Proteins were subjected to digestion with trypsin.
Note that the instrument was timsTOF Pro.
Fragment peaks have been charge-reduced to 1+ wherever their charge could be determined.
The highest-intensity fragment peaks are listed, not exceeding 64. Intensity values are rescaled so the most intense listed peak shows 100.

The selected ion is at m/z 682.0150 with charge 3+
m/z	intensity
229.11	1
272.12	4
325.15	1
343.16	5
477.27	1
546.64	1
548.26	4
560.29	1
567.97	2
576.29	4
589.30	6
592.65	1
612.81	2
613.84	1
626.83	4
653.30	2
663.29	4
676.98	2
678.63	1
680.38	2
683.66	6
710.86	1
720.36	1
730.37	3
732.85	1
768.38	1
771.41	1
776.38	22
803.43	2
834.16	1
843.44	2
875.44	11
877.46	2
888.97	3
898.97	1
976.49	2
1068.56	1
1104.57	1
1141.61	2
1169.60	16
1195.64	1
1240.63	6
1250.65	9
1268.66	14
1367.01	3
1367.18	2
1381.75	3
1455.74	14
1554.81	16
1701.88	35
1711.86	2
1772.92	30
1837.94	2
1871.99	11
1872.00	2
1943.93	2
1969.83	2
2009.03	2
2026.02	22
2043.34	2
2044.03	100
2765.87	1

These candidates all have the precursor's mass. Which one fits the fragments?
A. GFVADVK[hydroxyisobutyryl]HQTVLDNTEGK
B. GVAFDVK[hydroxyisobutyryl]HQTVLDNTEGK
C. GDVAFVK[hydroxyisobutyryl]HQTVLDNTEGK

Pick C, GDVAFVK[hydroxyisobutyryl]HQTVLDNTEGK. b and y ions matched: 15 for A, 15 for B and 20 for C.

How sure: probable, 90%
Interpreted peaks: [(2044.03, "parent"), (1701.88, "y14"), (1772.92, "y15"), (776.38, "y7"), (1554.81, "y13"), (1169.60, "b10"), (1268.66, "b11"), (1455.74, "y12"), (875.44, "y8"), (1871.99, "y16"), (1250.65, "b11-H2O"), (589.30, "b6"), (343.16, "b4"), (663.29, "y6"), (576.29, "b10-H2O(2+)"), (272.12, "b3"), (548.26, "y5"), (1381.75, "b12"), (803.43, "b7"), (1711.86, "b15"), (976.49, "y9"), (612.81, "y11-NH3(2+)"), (325.15, "b4-H2O"), (1068.56, "b9"), (1104.57, "y10")]